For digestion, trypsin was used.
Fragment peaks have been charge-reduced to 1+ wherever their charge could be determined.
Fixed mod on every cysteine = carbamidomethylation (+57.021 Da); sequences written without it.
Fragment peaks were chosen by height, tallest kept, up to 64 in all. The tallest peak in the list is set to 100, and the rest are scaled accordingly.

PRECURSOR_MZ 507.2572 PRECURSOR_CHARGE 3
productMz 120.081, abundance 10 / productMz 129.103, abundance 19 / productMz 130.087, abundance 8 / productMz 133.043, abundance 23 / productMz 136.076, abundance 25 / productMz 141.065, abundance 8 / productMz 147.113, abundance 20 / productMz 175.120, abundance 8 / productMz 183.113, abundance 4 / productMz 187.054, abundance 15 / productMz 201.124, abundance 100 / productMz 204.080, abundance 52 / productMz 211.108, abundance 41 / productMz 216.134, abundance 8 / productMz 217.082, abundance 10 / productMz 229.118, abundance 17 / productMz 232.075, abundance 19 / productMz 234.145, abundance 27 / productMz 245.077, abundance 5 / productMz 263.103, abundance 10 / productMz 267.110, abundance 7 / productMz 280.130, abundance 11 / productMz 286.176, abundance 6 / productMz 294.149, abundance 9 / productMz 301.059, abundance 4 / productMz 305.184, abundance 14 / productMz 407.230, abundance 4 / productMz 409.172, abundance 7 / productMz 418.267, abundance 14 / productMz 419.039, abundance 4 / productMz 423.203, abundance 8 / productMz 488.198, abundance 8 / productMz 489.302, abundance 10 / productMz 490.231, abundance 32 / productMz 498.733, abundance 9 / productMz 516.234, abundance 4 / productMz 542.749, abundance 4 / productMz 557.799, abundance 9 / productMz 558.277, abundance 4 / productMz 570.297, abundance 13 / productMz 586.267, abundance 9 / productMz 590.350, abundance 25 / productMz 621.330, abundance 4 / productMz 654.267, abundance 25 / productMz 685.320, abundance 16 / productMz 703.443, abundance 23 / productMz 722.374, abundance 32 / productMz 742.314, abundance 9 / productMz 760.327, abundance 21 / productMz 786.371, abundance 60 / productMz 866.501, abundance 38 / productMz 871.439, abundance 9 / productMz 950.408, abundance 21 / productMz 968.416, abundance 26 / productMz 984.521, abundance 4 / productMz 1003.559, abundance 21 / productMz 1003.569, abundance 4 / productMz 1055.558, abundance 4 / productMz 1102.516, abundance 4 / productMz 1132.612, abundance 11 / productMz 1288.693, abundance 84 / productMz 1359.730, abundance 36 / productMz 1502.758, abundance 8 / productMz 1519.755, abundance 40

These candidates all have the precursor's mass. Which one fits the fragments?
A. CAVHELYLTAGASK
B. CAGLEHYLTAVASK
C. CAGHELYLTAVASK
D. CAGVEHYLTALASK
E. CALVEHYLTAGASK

Pick D, CAGVEHYLTALASK.

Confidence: very strong, 99%
Identified fragments:
- y1 +K, 147.113
- y2 +S, 234.145
- y3 +A, 305.184
- y4 +L, 418.267
- y5 +A, 489.302
- y6 +T, 590.350
- y7 +L, 703.443
- y8 +Y, 866.501
- y9 +H, 1003.559
- y10 +E, 1132.612
- y12 +GV, 1288.693
- y13 +A, 1359.730
- b2 +CA, 232.075
- b6, 654.267
- b7²⁺ +Y, 409.172
- b9²⁺ +LT, 516.234
- y1-H2O, 129.103
- y1-NH3, 130.087
- y2-H2O, 216.134
- y4-NH3²⁺, 201.124
- y10-H2O²⁺, 557.799
- b10-H2O²⁺, 542.749
- a1, 133.043
- a2, 204.080
- p, 1519.755
- internal-VE-H2O, 211.108
- internal-VE, 229.118
- internal-EH, 267.110
- internal-LTA, 286.176
- Imm-Y, 136.076